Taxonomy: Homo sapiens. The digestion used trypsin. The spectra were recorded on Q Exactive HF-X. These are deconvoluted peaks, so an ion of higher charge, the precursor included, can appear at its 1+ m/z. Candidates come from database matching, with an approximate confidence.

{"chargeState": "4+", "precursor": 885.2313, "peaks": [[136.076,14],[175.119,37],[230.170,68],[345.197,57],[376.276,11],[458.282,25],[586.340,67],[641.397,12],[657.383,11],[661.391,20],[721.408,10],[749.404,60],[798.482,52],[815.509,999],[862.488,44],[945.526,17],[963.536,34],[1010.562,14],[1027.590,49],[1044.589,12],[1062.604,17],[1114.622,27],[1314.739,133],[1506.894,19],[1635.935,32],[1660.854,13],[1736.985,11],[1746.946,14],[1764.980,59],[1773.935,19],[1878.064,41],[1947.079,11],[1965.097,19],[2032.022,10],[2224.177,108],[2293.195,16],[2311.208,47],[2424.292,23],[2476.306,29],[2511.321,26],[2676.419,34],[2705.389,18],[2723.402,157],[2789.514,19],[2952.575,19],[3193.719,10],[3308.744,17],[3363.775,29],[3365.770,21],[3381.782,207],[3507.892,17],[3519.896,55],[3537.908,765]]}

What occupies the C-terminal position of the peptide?
R, arginine.

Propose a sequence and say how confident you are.
(+229.16)-DLQYITVSK(+229.16)EELSSGDSLSPDPWK(+229.16)R (confidence 0.99)

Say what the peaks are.
- y4, 815.509
- precursor, 3537.908
- b21, 2723.402
- y9, 1314.739
- b16, 2224.177
- tag ion, 230.170
- b3, 586.340
- b4, 749.404
- b11, 1764.980
- b1, 345.197
- y4-NH3, 798.482
- y6, 1027.590
- b17, 2311.208
- b5, 862.488
- b12, 1878.064
- y1, 175.119
- b6, 963.536
- y20, 2676.419
- b10, 1635.935
- y18, 2476.306
- b24, 3363.775
- y7, 1114.622
- b19, 2511.321
- b2, 458.282
- b18, 2424.292
- b13, 1965.097
- y21, 2789.514
- b9, 1506.894
- y14, 1773.935
- y22, 2952.575
- b21-H2O, 2705.389
- b7, 1062.604
- b6-H2O, 945.526
- b17-H2O, 2293.195
- y6-NH3, 1010.562
- immonium Y, 136.076
- y13, 1660.854
- b7-H2O, 1044.589
- int. PWK(+229.16), 641.397
- a11, 1736.985
- b13-H2O, 1947.079
- y24, 3193.719
- a4, 721.408
- y16, 2032.022

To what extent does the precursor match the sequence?
From the calculated m/z, 885.2316, an error of -0.3 ppm follows.

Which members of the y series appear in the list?
y1, y4, y6, y7, y9, y13, y14, y16, y18, y20, y21, y22 and y24.

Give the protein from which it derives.
Afadin (AFDN, P55196), residues 1494 to 1518.

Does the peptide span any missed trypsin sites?
2, namely after K9 and K24.